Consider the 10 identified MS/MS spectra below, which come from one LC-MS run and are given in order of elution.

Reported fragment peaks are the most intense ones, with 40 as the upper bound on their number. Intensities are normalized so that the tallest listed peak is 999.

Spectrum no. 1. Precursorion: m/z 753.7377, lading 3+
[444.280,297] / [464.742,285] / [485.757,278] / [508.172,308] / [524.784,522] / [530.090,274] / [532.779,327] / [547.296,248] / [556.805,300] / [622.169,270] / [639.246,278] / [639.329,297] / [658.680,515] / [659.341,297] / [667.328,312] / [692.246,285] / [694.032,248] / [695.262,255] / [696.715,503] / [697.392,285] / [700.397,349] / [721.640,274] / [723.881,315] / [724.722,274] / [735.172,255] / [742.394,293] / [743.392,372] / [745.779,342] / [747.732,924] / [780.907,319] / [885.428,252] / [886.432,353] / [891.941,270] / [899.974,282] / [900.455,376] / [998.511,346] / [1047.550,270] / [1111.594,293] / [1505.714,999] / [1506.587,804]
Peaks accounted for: y4 at 444.28 | b10-H2O^2+ at 547.30 | b6-H2O at 639.33 | y18^3+ at 658.68 | b13^2+ at 723.88 | precursor-H2O^3+ at 747.73 | b14^2+ at 780.91 | b8 at 885.43 | b9 at 998.51 | y10 at 1047.55 | b10 at 1111.59
Best candidate: ATLPHHNNILTPHNGPTPLSK
ID confidence: very likely, 90%
Theoretical neutral mass: 2258.1920 Da | Protein match: Secreted protein (LOC123726114, A0ABM3CPU3) | Observed mass: 2258.191 Da

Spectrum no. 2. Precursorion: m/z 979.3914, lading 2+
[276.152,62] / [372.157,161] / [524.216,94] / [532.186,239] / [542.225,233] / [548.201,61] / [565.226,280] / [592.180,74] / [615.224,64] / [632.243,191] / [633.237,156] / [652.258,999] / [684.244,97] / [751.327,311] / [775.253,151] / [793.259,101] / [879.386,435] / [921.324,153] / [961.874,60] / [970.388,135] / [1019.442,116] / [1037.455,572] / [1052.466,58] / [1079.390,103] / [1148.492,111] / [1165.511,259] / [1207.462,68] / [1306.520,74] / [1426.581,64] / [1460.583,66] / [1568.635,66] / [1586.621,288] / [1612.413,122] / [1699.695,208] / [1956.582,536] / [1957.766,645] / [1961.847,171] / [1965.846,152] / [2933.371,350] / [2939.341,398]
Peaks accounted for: y2 at 276.15 | b3 at 372.16 | b4 at 532.19 | y4-NH3 at 548.20 | y4 at 565.23 | b5-H2O at 615.22 | b5 at 633.24 | y5 at 652.26 | y6 at 751.33 | b6-H2O at 775.25 | b6 at 793.26 | y8 at 879.39 | b7 at 921.32 | precursor-H2O^2+ at 970.39 | y10-H2O at 1019.44 | y10 at 1037.46 | b9 at 1079.39 | y11-NH3 at 1148.49 | y11 at 1165.51 | b11 at 1207.46 | b12 at 1306.52 | y13 at 1426.58 | y14 at 1586.62 | y15 at 1699.70 | precursor at 1957.77
Best candidate: [Gln->pyro-Glu]-QM[Oxidation]LC[Carbamidomethyl]TC[Carbamidomethyl]QGTGAVSC[Carbamidomethyl]EEK
ID confidence: near certain, 99%
Theoretical neutral mass: 1956.7686 Da | Observed mass: 1956.768 Da

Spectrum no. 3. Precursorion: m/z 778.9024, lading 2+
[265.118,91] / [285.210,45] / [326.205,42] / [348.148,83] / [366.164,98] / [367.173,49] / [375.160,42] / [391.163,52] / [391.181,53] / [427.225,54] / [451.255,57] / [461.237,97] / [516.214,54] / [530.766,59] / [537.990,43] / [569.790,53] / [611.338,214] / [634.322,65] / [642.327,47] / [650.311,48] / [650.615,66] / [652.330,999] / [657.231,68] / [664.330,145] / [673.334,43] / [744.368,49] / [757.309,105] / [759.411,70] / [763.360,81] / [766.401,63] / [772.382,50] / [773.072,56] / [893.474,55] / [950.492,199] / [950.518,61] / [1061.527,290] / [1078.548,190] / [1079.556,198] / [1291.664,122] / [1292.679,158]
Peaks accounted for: b2 at 265.12 | b3 at 366.16 | b4-H2O at 461.24 | y10-H2O^2+ at 530.77 | y6-H2O at 634.32 | y6 at 652.33 | b6 at 664.33 | b7-H2O at 759.41 | y7-NH3 at 763.36 | y8 at 893.47 | y9 at 950.49 | y10-NH3 at 1061.53 | y10 at 1078.55 | y10 13C at 1079.56 | y12 at 1292.68
Best candidate: TYTIQGLQPGSTYK
ID confidence: very likely, 90%
Theoretical neutral mass: 1555.7882 Da | Observed mass: 1555.790 Da

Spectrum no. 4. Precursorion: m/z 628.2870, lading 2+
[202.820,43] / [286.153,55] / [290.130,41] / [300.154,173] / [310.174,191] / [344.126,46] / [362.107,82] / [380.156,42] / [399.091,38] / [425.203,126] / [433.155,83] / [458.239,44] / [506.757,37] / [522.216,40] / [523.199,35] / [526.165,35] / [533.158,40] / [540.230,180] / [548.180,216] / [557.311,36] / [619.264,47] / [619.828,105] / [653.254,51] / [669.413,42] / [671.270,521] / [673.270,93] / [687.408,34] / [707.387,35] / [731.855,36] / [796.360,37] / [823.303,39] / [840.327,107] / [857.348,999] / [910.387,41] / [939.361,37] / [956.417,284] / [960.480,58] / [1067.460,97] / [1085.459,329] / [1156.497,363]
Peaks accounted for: int. VW at 286.15 | b3 at 300.15 | y2 at 310.17 | y3 at 425.20 | int. WMD at 433.16 | y4-H2O at 522.22 | y4-NH3 at 523.20 | y4 at 540.23 | int. WMDD at 548.18 | y5-H2O at 653.25 | y5 at 671.27 | y6-NH3 at 840.33 | y6 at 857.35 | y7 at 956.42 | y8 at 1085.46 | y9 at 1156.50
Best candidate: VAEVWMDDYK
ID confidence: near certain, 99%
Theoretical neutral mass: 1254.5591 Da | Observed mass: 1254.559 Da

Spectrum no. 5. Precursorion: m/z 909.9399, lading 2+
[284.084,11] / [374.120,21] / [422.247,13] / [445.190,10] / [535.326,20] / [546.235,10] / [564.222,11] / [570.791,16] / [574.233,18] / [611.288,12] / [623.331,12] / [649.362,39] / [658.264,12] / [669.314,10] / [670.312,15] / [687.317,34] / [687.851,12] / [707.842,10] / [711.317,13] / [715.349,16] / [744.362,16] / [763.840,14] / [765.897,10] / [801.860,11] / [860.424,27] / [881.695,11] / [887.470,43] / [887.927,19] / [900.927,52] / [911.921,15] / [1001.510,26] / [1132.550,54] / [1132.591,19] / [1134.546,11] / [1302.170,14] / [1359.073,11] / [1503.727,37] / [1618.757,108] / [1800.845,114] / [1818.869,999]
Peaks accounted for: b4 at 445.19 | b5 at 574.23 | y10^2+ at 623.33 | b6-H2O at 669.31 | b6 at 687.32 | y11^2+ at 687.85 | y6 at 744.36 | b13-NH3^2+ at 763.84 | precursor-H2O^2+ at 900.93 | y8 at 1001.51 | y9 at 1132.55 | y12 at 1503.73 | precursor at 1818.87
Best candidate: SDLEELMEKHSMLEK
ID confidence: very likely, 90%
Theoretical neutral mass: 1817.8539 Da | Protein match: Coiled-coil domain-containing protein 91-like (CCDC91, A0AAD8G499) | Observed mass: 1817.865 Da

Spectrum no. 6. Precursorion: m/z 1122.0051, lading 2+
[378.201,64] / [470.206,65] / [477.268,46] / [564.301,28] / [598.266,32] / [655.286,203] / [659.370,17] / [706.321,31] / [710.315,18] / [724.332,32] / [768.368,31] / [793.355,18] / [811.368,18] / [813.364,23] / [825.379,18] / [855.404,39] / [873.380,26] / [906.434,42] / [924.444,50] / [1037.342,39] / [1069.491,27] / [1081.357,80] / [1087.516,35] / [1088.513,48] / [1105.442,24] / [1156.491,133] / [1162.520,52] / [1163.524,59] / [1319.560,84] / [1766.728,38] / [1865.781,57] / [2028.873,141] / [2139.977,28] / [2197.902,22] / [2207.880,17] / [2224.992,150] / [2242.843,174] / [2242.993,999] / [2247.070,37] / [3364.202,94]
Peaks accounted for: b3 at 378.20 | y3 at 470.21 | b4 at 477.27 | b5 at 564.30 | y4 at 598.27 | y5 at 655.29 | b6-H2O at 706.32 | b6 at 724.33 | y6 at 768.37 | b7-H2O at 793.36 | b7 at 811.37 | y7 at 855.40 | b8-H2O at 906.43 | b8 at 924.44 | b9-H2O at 1069.49 | b9 at 1087.52 | y10 at 1156.49 | y11 at 1319.56 | y15 at 1766.73 | y16 at 1865.78 | y17 at 2028.87 | precursor at 2242.99
Best candidate: TIYVSC[Carbamidomethyl]SLYGDESIGQC[Carbamidomethyl]YK
ID confidence: near certain, 99%
Theoretical neutral mass: 2241.9922 Da | Observed mass: 2241.996 Da

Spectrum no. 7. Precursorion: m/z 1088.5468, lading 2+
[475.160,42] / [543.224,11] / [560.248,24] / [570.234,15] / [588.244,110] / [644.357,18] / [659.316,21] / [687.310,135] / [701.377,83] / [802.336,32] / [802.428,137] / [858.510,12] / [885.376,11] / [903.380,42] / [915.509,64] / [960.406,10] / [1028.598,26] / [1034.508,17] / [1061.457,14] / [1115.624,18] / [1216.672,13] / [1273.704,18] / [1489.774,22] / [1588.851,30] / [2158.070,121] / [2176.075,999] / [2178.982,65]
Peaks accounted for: b5 at 475.16 | a6 at 560.25 | b6-H2O at 570.23 | b6 at 588.24 | y6 at 644.36 | a7 at 659.32 | b7 at 687.31 | y7 at 701.38 | b8 at 802.34 | y8 at 802.43 | b9-H2O at 885.38 | b9 at 903.38 | y9 at 915.51 | b10 at 960.41 | y10 at 1028.60 | b11 at 1061.46 | y11 at 1115.62 | y12 at 1216.67 | y13 at 1273.70 | y15 at 1489.77 | y16 at 1588.85 | precursor at 2176.08
Best candidate: GGC[Carbamidomethyl]EAIVDTGTSLITGPTAEVK
ID confidence: near certain, 99%
Theoretical neutral mass: 2175.0729 Da | Observed mass: 2175.079 Da

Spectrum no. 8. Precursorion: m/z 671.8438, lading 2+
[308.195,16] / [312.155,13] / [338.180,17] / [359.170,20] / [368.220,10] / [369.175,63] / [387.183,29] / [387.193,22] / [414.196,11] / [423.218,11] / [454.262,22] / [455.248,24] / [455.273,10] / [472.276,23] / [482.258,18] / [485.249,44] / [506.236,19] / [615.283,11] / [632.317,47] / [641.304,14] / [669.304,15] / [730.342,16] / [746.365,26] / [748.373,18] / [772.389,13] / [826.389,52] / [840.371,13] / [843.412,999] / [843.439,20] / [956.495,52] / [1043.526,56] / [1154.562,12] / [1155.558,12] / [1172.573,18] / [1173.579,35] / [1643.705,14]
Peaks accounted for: y2 at 338.18 | int. PNF at 359.17 | b4-H2O at 369.18 | b4 at 387.18 | b5-H2O at 482.26 | y3 at 485.25 | int. PNFF at 506.24 | y4 at 632.32 | int. PNFFY at 669.30 | y5 at 746.37 | y6-NH3 at 826.39 | y6 at 843.41 | y7 at 956.50 | y8 at 1043.53 | y9-H2O at 1154.56 | y9-H2O 13C at 1155.56 | y9 at 1172.57
Best candidate: GLESIPNFFYR
ID confidence: near certain, 99%
Theoretical neutral mass: 1341.6717 Da | Observed mass: 1341.673 Da

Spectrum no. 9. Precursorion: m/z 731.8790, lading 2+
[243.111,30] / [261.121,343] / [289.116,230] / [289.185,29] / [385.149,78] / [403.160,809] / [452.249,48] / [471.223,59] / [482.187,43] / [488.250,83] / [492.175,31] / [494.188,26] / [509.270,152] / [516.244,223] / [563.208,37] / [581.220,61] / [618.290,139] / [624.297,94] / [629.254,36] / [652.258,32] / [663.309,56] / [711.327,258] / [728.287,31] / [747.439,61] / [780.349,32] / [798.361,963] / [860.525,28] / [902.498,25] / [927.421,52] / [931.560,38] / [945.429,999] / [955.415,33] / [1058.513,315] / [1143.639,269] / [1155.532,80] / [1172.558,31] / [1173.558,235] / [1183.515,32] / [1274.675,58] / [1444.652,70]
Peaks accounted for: y6 at 747.44 | y7 at 860.53 | y8 at 931.56 | y10 at 1143.64 | y11 at 1274.68
Best candidate: STMPDAITSILWK
ID confidence: very likely, 90%
Theoretical neutral mass: 1461.7538 Da | Protein match: Uncharacterized LOC115179321 (LOC115179321, A0A674BDS6) | Observed mass: 1461.743 Da

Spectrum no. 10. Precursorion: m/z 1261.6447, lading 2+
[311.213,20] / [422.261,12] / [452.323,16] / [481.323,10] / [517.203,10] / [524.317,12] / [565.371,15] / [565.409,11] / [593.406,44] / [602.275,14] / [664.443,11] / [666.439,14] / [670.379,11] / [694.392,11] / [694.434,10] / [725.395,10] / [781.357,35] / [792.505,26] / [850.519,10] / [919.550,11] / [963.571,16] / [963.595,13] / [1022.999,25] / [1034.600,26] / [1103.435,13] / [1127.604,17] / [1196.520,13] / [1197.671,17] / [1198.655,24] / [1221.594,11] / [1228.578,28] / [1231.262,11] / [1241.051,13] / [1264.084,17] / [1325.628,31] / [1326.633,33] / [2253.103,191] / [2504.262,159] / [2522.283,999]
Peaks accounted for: a6 at 565.41 | b6 at 593.41 | b7 at 664.44 | b8 at 792.51 | b10 at 963.57 | b11 at 1034.60 | b12 at 1197.67 | y10 at 1228.58 | y11 at 1325.63 | y11 13C at 1326.63 | y20 at 2253.10
Best candidate: VAVPLIAQGNAYPGENMQTFVFR
ID confidence: very likely, 90%
Theoretical neutral mass: 2521.2788 Da | Observed mass: 2521.275 Da

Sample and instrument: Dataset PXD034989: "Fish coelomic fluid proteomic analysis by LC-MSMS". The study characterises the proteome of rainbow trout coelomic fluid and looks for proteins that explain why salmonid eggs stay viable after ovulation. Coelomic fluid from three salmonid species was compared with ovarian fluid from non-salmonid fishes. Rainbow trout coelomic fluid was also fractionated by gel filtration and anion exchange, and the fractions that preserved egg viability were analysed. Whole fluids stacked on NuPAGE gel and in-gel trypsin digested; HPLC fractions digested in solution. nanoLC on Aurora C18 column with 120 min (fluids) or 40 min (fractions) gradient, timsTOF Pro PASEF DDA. Digestion: trypsin. Instrument: timsTOF Pro.